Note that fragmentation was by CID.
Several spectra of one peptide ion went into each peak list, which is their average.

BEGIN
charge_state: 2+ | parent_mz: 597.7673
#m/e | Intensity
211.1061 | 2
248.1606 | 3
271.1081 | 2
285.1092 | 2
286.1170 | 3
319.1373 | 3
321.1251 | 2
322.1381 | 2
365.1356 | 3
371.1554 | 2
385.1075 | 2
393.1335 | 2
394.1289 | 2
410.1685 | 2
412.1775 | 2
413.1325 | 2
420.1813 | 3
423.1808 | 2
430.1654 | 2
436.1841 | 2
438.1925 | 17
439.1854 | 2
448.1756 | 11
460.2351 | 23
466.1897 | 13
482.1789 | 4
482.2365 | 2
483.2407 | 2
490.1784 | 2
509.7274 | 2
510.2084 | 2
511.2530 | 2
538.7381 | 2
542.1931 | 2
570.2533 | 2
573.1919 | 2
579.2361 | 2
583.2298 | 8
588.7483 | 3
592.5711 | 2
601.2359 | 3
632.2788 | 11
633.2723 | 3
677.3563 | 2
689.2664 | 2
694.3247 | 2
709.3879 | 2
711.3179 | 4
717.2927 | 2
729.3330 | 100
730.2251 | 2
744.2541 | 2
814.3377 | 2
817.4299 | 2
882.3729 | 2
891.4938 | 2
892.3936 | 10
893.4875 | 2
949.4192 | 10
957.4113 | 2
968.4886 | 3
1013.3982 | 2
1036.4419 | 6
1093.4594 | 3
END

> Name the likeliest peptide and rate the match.
TGSGYPGDPDTK (99%)

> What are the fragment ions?
- y(2)+, 248.1606
- b(4)-H2O+, 285.1092
- internal GSGY, 365.1356
- y(8)-NH3++, 438.1925
- b(5)-H2O+, 448.1756
- y(4)+, 460.2351
- b(5)+, 466.1897
- internal PGDPD, 482.1789
- y(10)-H2O++, 509.7274
- y(10)-NH3++, 510.2084
- y(11)-NH3++, 538.7381
- internal PGDPDT, 583.2298
- p-H2O++, 588.7483
- y(6)+, 632.2788
- y(6)+ iso1, 633.2723
- y(7)-H2O+, 711.3179
- b(8)-H2O+, 717.2927
- y(7)+, 729.3330
- b(9)-H2O+, 814.3377
- y(8)+, 892.3936
- y(9)+, 949.4192
- y(10)+, 1036.4419
- y(11)+, 1093.4594

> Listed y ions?
y2, y4, y6, y7, y8, y9, y10 and y11.

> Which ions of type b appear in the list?
b5.